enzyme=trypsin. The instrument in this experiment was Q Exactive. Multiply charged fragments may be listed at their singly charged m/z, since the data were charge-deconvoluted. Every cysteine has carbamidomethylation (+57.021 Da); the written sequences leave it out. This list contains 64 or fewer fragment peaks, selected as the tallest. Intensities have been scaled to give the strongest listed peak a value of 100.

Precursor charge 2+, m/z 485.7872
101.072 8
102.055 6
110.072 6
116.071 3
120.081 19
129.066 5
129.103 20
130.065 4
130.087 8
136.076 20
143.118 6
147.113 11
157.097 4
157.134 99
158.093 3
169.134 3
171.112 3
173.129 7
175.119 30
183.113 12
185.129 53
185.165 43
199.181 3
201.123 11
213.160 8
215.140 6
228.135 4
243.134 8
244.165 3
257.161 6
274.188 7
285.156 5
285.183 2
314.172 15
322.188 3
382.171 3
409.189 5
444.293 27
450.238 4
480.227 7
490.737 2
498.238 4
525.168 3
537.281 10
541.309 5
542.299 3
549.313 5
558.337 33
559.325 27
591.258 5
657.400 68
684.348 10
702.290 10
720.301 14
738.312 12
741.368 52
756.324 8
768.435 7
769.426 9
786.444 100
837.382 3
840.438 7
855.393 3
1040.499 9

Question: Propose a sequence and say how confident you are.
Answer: ALEVNGLVR - 99%

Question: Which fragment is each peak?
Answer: immonium E 102.06; GL-28 internal 143.12; a2 157.13; y1-17 158.09; GL internal 171.11; y1 175.12; b2 185.13; LV-28 internal 185.17; LV internal 213.16; LE-28 internal 215.14; LE internal 243.13; y2-17 257.16; y2 274.19; NGL internal 285.16; b3 314.17; y4 444.29; y5-17 541.31; y5 558.34; y6 657.40; y7-18 768.44; y7-17 769.43; y7 786.44

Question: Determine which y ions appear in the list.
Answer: y1, y2, y4, y5, y6 and y7.

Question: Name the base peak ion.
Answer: m/z 786.444 is labelled y7, which refers to the last 7 residues (EVNGLVR), charge 1+.

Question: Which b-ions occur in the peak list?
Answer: b2 and b3.

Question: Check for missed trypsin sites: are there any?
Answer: None.